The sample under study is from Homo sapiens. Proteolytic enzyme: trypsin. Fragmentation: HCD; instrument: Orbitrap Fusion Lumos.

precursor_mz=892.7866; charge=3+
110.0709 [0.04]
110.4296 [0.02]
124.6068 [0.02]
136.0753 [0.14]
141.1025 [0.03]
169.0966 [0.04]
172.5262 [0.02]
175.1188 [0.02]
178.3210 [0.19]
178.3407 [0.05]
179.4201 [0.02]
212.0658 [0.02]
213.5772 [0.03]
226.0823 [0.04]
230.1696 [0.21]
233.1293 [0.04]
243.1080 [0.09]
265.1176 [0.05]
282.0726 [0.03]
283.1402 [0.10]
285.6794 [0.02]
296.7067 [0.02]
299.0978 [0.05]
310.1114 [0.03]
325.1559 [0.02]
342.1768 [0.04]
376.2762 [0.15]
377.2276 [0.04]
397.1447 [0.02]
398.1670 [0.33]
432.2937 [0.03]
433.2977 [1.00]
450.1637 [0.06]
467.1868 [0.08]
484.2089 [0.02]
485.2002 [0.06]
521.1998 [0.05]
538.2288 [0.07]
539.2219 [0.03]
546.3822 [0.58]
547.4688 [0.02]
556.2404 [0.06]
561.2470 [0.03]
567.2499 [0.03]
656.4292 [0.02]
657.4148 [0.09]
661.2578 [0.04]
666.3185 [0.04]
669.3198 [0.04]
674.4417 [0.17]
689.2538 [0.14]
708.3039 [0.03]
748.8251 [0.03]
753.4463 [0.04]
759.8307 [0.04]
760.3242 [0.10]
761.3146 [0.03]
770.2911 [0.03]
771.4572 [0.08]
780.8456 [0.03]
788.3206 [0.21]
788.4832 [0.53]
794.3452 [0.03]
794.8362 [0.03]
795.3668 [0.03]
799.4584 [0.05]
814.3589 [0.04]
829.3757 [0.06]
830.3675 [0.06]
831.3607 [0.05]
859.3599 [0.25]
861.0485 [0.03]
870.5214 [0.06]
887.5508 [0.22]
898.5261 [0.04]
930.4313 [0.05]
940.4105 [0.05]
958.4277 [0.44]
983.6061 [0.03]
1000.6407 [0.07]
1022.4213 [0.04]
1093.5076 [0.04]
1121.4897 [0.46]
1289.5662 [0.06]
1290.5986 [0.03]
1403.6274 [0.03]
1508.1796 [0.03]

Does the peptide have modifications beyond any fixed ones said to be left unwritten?
Yes, record a TMT 6/10/11-plex tag on K23.

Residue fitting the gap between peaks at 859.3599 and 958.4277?
They sit 99.0678 apart, and that matches valine (V) (residue mass 99.0684).

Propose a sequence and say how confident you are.
YESGDHVAVYPANDSALVNQLGK(+229.16), near certain, 99%

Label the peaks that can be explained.
  433.2977 y2
  546.3822 y3
  788.4832 y5
  1121.4897 b10
  958.4277 b9
  398.1670 int. PAND
  859.3599 b8
  887.5508 y6
  788.3206 b7
  230.1696 whole tag
  674.4417 y4
  376.2762 y1
  136.0753 imm Y
  689.2538 b6
  283.1402 int. PAN
  760.3242 a7
  657.4148 y4-17
  243.1080 int. NQ
  771.4572 y5-17
  1000.6407 y7
  556.2404 int. PANDSA
  870.5214 y6-17
  485.2002 int. PANDS
  930.4313 a9
  940.4105 b9-18
  831.3607 a8
  265.1176 a2
  169.0966 int. PA
  661.2578 a6
  110.0709 imm H
  759.8307 b14^2
  342.1768 int. VNQ
  141.1025 int. PA-28
  983.6061 y7-17
  1403.6274 b13
  561.2470 b10^2
  794.3452 b15-18^2
  794.8362 b15-17^2
  656.4292 y4-18
  397.1447 int. SGDH

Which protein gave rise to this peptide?
NADPH--cytochrome P450 reductase (POR, P16435), residues 314 to 336.

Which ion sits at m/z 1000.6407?
The peak at m/z 1000.6407 is assigned to y7, which represents the last 7 residues (LVNQLGK), charge 1+.